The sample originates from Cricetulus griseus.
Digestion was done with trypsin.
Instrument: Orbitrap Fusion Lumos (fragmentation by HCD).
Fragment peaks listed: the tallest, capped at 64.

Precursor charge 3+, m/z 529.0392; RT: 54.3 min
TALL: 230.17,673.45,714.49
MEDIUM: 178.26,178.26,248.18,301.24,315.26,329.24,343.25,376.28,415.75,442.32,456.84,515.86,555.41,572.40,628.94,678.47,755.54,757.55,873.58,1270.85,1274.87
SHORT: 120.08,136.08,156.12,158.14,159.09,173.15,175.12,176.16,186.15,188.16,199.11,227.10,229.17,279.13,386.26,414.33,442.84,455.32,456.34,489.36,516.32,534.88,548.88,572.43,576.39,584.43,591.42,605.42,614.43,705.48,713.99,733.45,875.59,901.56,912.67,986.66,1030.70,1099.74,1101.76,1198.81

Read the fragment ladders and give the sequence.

For precursor m/z 529.0392 and charge 3+: neutral mass 1584.096 Da.

y series, read from the C-terminus, starting from water plus a proton (19.018):
y1 376.28: +357.26 = K(+229.16)
y2 489.36: +113.08 = L/I
y3 576.39: +87.03 = S
y4 673.45: +97.06 = P
y5 1030.70: +357.25 = K(+229.16)
Last y ion to whole peptide (MH+): 554.40 = an open gap

Beginning at a proton (1.007), read the b ions from the N-terminus:
b1 329.24: +328.23 = V with the terminal +229.16
b2 442.32: +113.08 = L/I
b3 555.41: +113.09 = L/I
b4 912.67: +357.26 = K(+229.16)

With a calculated mass of 1584.095 Da, (tmt)-VLIK(tmt)PSIK(tmt) is the matched peptide. These steps cannot tell L from I.

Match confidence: 0.99
Peak identities: 376.28 [y1]; 489.36 [y2]; 576.39 [y3]; 673.45 [y4]; 1030.70 [y5]; 515.86 [y5++]; 572.40 [y6++]; 628.94 [y7++]; 329.24 [b1]; 442.32 [b2]; 555.41 [b3]; 912.67 [b4]; 456.84 [b4++]; 548.88 [b6++]; 605.42 [b7++]; 301.24 [a1]; 414.33 [a2]; 584.43 [internal LIK(tmt)]; 230.17 [whole tag]